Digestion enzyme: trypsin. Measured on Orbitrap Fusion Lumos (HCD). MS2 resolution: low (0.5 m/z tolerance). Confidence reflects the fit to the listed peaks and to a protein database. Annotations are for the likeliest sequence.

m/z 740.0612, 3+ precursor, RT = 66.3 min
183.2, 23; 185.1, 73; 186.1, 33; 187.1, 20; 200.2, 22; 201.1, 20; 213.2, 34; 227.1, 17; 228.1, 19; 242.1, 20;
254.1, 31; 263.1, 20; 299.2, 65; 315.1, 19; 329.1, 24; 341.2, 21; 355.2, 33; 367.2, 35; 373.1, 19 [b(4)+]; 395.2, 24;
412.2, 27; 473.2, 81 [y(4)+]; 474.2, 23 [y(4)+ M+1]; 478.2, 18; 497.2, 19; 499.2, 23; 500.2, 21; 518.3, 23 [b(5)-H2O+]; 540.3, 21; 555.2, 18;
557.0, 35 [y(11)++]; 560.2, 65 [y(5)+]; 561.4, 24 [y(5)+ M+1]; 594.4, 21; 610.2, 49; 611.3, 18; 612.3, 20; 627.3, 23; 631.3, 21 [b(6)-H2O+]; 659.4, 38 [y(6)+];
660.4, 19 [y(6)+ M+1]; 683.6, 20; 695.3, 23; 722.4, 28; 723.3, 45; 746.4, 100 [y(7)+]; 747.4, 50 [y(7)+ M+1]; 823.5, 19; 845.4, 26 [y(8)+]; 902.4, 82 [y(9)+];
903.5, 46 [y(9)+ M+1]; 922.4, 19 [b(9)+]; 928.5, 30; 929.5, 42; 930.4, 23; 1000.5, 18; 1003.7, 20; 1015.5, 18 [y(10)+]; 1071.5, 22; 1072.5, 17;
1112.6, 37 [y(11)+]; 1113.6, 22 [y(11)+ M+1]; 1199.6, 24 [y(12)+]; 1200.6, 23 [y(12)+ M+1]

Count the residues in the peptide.
Length: 22 residues.

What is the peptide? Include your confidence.
  GTLTYLADSPSPLGVSVSPQTK [confident, 99%]

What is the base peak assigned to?
mz=746.4; ion=y(7)+; description=the last 7 residues (SVSPQTK), charge 1+